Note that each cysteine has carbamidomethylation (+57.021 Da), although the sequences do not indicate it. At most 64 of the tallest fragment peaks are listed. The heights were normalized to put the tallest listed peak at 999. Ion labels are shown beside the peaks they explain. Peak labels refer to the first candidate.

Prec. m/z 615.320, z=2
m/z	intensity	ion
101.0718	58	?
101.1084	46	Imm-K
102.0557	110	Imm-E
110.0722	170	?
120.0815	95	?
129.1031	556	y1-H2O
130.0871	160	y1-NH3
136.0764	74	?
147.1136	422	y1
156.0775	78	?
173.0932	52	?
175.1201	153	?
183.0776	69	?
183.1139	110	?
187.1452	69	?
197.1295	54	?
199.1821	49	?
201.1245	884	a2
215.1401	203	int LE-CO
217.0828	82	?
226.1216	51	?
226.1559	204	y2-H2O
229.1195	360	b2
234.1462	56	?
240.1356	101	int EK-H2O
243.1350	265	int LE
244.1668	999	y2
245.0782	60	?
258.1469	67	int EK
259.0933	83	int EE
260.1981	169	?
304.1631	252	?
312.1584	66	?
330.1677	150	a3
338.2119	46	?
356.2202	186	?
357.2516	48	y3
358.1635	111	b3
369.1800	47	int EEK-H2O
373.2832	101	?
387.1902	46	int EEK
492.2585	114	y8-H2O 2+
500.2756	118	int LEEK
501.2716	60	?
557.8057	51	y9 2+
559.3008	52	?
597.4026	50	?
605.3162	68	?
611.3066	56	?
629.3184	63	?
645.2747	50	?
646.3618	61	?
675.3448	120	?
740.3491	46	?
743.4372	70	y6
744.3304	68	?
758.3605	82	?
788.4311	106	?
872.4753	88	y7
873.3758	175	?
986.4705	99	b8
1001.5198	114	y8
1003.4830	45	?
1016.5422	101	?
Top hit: DLEEKEEIPK
Confidence: confident, 99%
Mods: none
Calculated mass: 1228.6187 Da
Share of listed intensity explained: 63%
Protein: Hexose transporter (HGT6, Q5AD47)

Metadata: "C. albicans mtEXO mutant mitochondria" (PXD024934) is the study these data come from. Organism: Candida albicans. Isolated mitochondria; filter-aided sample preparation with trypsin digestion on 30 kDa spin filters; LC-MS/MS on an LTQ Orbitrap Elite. Experimental condition: material: isolated mitochondria; extract: FASP trypsin digest. Proteolysis was carried out with trypsin. The measurements used LTQ Orbitrap Elite as the mass spectrometer and HCD for fragmentation.